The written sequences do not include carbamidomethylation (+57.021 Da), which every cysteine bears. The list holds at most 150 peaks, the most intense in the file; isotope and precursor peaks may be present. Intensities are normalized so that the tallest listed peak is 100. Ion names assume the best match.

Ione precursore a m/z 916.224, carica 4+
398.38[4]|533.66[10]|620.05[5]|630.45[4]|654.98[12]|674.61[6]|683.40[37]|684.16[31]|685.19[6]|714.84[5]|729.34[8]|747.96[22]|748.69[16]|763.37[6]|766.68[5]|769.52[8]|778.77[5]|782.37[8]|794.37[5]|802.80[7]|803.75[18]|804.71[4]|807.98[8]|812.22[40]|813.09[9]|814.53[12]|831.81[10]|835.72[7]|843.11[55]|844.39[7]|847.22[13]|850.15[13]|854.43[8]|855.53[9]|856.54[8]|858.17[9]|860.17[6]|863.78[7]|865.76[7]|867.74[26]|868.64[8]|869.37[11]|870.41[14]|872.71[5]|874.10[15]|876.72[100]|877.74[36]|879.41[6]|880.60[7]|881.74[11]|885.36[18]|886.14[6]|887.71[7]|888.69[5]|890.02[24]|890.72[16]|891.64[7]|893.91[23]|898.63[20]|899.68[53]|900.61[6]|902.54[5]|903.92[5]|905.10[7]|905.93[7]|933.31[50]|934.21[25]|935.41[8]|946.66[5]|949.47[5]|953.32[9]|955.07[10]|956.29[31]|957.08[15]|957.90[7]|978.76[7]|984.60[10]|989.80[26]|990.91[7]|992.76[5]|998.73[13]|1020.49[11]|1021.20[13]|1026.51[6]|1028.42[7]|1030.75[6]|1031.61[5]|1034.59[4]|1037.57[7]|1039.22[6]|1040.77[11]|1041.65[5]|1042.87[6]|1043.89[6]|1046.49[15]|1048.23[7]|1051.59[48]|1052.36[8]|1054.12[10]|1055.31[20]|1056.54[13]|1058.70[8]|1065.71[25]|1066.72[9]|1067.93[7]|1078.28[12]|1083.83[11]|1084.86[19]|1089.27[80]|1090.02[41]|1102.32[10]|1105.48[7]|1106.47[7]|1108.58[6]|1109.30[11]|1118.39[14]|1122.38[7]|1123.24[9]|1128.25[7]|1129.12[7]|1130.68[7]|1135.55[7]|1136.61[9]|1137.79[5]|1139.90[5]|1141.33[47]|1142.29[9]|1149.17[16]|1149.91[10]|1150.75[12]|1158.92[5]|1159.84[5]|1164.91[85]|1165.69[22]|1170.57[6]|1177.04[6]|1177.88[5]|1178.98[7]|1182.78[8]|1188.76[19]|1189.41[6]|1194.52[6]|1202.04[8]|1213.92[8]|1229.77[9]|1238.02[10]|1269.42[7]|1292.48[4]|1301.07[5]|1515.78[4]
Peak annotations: 855.53 y7; 1065.71 y9 +PL; 1136.61 y10 +A; 654.98 y12(2+) +AT; 683.40 y13(2+) +G; 747.96 y14(2+) +E; 812.22 y15(2+) +Q; 876.72 y16(2+) +E; 933.31 y17(2+) +I; 989.80 y18(2+) +L; 1054.12 y19(2+) +E; 1118.39 y21(2+) +GA; 1182.78 y22(2+) +E; 955.07 y27(3+); 1051.59 y29(3+) +CE; 1141.33 y32(3+) +GVL; 1164.91 y33(3+) +A; 398.38 b5; 984.60 b10; 1170.57 b12 +AD; 843.11 b17(2+); 899.68 b18(2+) +L; 956.29 b19(2+) +I; 1020.49 b20(2+) +E; 1084.86 b21(2+) +Q; 1149.17 b22(2+) +E; 1037.57 b11-H2O; 1089.27 y30(3+) or y20(2+); 1066.72 y9 isotope; 1137.79 y10 isotope
Candidates:
- VAAGVLCELAADKEGAELIEQEGATAPLTELLHSR	almost certain
Mods: only the fixed ones; Elemental formula: C157H261N43O55S; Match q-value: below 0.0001; Precursor neutral mass: 3660.867 Da; Order taken from the database: V1-A2, G4-V5, C7-E8, L9-A10, A11-D12, G15-A16, A24-T25, P27-L28, T29-R35

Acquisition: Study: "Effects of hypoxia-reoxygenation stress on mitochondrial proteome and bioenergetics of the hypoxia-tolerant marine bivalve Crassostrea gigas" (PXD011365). Sample organism: Magallana gigas. Recorded for this sample: material: gill mitochondria; extract: phosphoprotein-enriched mitochondrial proteins. Cleaved with trypsin. The fragment scans are low resolution (about ±0.5 m/z).